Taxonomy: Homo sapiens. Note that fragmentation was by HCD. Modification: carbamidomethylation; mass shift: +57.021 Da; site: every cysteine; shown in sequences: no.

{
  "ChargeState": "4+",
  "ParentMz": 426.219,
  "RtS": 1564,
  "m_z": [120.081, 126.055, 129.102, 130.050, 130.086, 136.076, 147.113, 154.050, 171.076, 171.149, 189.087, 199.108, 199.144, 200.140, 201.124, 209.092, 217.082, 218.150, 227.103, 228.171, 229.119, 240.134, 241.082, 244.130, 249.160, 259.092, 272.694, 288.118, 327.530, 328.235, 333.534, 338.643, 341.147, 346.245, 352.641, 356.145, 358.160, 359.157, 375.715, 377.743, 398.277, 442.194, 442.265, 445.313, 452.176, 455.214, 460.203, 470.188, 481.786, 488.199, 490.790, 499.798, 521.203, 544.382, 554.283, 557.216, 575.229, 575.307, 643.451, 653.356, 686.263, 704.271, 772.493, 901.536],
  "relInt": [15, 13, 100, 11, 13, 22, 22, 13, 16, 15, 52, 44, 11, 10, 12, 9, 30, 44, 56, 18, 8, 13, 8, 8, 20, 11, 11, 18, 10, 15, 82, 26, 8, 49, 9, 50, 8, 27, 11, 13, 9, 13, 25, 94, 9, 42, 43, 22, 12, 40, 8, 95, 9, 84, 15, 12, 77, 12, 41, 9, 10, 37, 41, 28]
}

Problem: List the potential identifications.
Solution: SEKDDEPEEVVVKAK, probability 99%

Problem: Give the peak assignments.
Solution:
129.102,y1-H2O
499.798,y9²⁺
445.313,y4
544.382,y5
333.534,y9³⁺
575.229,b5
227.103,internal-EP
189.087,a2
356.145,internal-EPE
346.245,y3
218.150,y2
199.108,internal-EP-CO
460.203,b4
455.214,internal-PEEV
772.493,y7
643.451,y6
488.199,internal-EKDD
704.271,b6
217.082,b2
901.536,y8
359.157,internal-KDD
442.265,y8-H2O²⁺
147.113,y1
288.118,b5²⁺
228.171,internal-VK
554.283,internal-PEEVV
171.149,internal-VV-CO
328.235,y3-H2O
130.086,y1-NH3
442.194,b4-H2O
377.743,y7-H2O²⁺
201.124,y2-NH3
557.216,b5-H2O
259.092,internal-EE
199.144,internal-VV
272.694,y5²⁺
200.140,y2-H2O
686.263,b6-H2O
398.277,internal-VVKA
352.641,b6²⁺
521.203,b9-H2O²⁺
209.092,internal-EP-H2O
244.130,internal-KD
490.790,y9-H2O²⁺
241.082,internal-EE-H2O
229.119,internal-EV
358.160,internal-EEV

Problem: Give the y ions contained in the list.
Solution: y1, y2, y3, y4, y5, y6, y7, y8 and y9.

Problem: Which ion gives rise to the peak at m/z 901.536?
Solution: The peak at m/z 901.536 is y8: the last 8 residues (EEVVVKAK), charge 1+.

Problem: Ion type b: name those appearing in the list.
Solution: b2, b4, b5 and b6.

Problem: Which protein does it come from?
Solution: DNA excision repair protein ERCC-6-like (ERCC6L, Q2NKX8), residues 1004 to 1018.